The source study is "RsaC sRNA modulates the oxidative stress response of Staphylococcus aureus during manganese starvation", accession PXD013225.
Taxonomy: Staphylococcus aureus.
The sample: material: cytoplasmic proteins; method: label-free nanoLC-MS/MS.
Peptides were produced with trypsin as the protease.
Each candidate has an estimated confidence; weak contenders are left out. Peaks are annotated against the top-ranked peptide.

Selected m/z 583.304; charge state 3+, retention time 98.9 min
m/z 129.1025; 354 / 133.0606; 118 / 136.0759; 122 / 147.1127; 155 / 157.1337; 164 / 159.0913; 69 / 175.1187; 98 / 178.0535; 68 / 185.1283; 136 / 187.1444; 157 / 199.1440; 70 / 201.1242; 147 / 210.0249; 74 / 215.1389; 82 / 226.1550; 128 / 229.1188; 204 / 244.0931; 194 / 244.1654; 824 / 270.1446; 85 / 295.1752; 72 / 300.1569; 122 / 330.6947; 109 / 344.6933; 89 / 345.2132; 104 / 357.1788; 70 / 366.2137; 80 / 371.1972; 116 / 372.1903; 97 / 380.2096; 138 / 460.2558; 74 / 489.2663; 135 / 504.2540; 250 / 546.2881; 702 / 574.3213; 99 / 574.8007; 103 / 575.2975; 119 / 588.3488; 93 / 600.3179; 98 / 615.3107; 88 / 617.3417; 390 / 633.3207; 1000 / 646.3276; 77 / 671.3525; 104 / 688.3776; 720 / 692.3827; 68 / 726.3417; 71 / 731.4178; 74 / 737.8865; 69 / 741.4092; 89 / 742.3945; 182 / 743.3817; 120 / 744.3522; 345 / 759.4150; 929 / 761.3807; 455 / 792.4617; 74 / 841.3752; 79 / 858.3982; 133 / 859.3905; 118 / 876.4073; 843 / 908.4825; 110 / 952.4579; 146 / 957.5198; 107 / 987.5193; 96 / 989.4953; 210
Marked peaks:
y1 +K 147.1127
y2 +P 244.1654
y3 +T 345.2132
y5 +GS 489.2663
y6 +G 546.2881
y7 +S 633.3207
y8 +Q 761.3807
y9 +D 876.4073
y10 +L 989.4953
b5 504.2540
b6 +I 617.3417
b7 +A 688.3776
b7 2+ 344.6933
b8 +A 759.4150
b8 2+ 380.2096
b10 +LD 987.5193
y1-H2O 129.1025
y2-H2O 226.1550
y7-H2O 615.3107
y8-NH3 744.3522
y8-H2O 2+ 372.1903
y9-H2O 858.3982
b6-NH3 600.3179
b7-NH3 671.3525
b8-H2O 741.4092
b8-NH3 742.3945
a8 731.4178
int. IA-CO 157.1337
int. IA 185.1283
int. LD-CO 201.1242
int. LD 229.1188
int. DQ 244.0931
int. ALD 300.1569
int. LDQ 357.1788
Top candidate: NGKGFIAALDQSGGSTPK
Reliability: confident
PTMs: none
Chemical formula: C75H122N22O26
Theoretical neutral mass: 1746.8901 Da
Explained intensity: 77%
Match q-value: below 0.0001
Source protein: Fructose-bisphosphate aldolase class 1 (fda, P67472)
Observed mass: 1746.890 Da
Residues whose order the peaks leave open: N1-F5, G14-S15